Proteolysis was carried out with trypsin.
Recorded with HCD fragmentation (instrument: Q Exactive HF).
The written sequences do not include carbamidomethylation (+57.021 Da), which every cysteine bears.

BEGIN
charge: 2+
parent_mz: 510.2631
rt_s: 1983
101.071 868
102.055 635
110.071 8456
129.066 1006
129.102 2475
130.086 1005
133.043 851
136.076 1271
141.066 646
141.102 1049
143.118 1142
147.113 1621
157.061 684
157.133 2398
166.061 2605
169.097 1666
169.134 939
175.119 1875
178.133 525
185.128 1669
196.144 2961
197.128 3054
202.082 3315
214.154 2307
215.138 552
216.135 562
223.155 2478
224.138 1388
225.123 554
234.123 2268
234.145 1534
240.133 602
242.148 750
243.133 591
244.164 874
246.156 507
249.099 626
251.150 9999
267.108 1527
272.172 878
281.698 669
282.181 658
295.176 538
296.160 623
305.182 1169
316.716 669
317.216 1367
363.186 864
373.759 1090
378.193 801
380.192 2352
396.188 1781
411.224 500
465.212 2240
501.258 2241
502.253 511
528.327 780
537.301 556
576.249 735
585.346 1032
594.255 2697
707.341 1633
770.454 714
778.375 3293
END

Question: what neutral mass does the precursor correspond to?
Neutral mass = 2 × (m/z − 1.00728) = 1018.512 Da.

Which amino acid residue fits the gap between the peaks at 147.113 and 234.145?
The gap comes to 87.032. The residue that fits is serine (S), residue mass 87.032.

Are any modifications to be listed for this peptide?
None.

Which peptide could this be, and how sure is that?
QLALECASK (prob. 0.99)

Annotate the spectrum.
778.375: y7
594.255: y5
129.102: y1-H2O
214.154: a2
501.258: parent-H2O²⁺
465.212: y4
707.341: y6
147.113: y1
234.145: y2
224.138: b2-H2O
305.182: y3
130.086: y1-NH3
101.071: a1
133.043: C(cam) immonium
242.148: b2
576.249: y5-H2O
102.055: E immonium
296.160: b3-NH3
216.135: y2-H2O
537.301: b5-H2O
225.123: b2-NH3
295.176: b3-H2O

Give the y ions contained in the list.
y1, y2, y3, y4, y5, y6 and y7.

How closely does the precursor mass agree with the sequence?
Error in ppm: -0.1 (calculated m/z 510.2631).